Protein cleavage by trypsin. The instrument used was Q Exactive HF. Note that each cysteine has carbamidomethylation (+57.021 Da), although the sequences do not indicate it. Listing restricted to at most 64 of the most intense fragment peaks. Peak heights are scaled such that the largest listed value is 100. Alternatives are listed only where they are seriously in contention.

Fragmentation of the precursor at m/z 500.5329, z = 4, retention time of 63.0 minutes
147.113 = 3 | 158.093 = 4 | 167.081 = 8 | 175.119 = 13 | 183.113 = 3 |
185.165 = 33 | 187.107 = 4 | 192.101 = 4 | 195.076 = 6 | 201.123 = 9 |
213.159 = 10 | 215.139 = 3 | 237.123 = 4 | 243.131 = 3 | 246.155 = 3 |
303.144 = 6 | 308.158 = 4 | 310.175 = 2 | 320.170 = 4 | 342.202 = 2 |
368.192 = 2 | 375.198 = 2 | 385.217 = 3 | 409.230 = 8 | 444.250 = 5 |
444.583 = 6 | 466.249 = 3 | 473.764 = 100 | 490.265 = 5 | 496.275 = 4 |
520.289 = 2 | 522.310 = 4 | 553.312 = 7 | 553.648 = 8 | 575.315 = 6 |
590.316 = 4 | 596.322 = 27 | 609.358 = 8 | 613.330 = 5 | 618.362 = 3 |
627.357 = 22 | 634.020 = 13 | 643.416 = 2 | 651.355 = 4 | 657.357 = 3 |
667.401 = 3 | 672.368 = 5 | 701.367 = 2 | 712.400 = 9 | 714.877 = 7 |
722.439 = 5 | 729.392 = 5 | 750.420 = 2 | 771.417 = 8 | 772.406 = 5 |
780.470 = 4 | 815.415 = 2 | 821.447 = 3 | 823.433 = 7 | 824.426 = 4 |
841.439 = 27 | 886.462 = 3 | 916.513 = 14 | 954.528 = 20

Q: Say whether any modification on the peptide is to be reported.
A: Nope.

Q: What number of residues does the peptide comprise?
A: 17 residues in total.

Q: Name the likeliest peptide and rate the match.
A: VLEVIDRLDYRPNAVAR
Confidence in the match: 99%
Close rivals: n/a

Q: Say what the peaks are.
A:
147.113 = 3 [?] | 158.093 = 4 [y1-NH3] | 167.081 = 8 [?] | 175.119 = 13 [y1] | 183.113 = 3 [?] |
185.165 = 33 [a2] | 187.107 = 4 [?] | 192.101 = 4 [?] | 195.076 = 6 [?] | 201.123 = 9 [?] |
213.159 = 10 [b2] | 215.139 = 3 [?] | 237.123 = 4 [?] | 243.131 = 3 [?] | 246.155 = 3 [y2] |
303.144 = 6 [?] | 308.158 = 4 [?] | 310.175 = 2 [?] | 320.170 = 4 [YR internal] | 342.202 = 2 [b3] |
368.192 = 2 [?] | 375.198 = 2 [?] | 385.217 = 3 [IDR internal] | 409.230 = 8 [?] | 444.250 = 5 [y11+++] |
444.583 = 6 [y11+++ isotope] | 466.249 = 3 [?] | 473.764 = 100 [y8++] | 490.265 = 5 [?] | 496.275 = 4 [p-NH3++++] |
520.289 = 2 [y13+++] | 522.310 = 4 [?] | 553.312 = 7 [y14+++] | 553.648 = 8 [y14+++ isotope] | 575.315 = 6 [?] |
590.316 = 4 [?] | 596.322 = 27 [y15+++] | 609.358 = 8 [?] | 613.330 = 5 [?] | 618.362 = 3 [?] |
627.357 = 22 [y6] | 634.020 = 13 [y16+++] | 643.416 = 2 [?] | 651.355 = 4 [?] | 657.357 = 3 [y11-NH3++] |
667.401 = 3 [?] | 672.368 = 5 [?] | 701.367 = 2 [?] | 712.400 = 9 [?] | 714.877 = 7 [y12-NH3++] |
722.439 = 5 [?] | 729.392 = 5 [?] | 750.420 = 2 [?] | 771.417 = 8 [y13-NH3++] | 772.406 = 5 [?] |
780.470 = 4 [?] | 815.415 = 2 [?] | 821.447 = 3 [?] | 823.433 = 7 [?] | 824.426 = 4 [?] |
841.439 = 27 [?] | 886.462 = 3 [?] | 916.513 = 14 [?] | 954.528 = 20 [?]

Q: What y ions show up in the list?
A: y1, y2, y6, y8, y11, y13, y14, y15 and y16.

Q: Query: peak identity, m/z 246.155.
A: The signal at m/z 246.155 corresponds to y2, namely the last 2 residues (AR), charge 1+.

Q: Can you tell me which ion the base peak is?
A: The peak at m/z 473.764 is y8++: the last 8 residues (YRPNAVAR), charge 2+.

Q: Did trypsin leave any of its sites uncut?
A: Number missed: 1, directly after R7.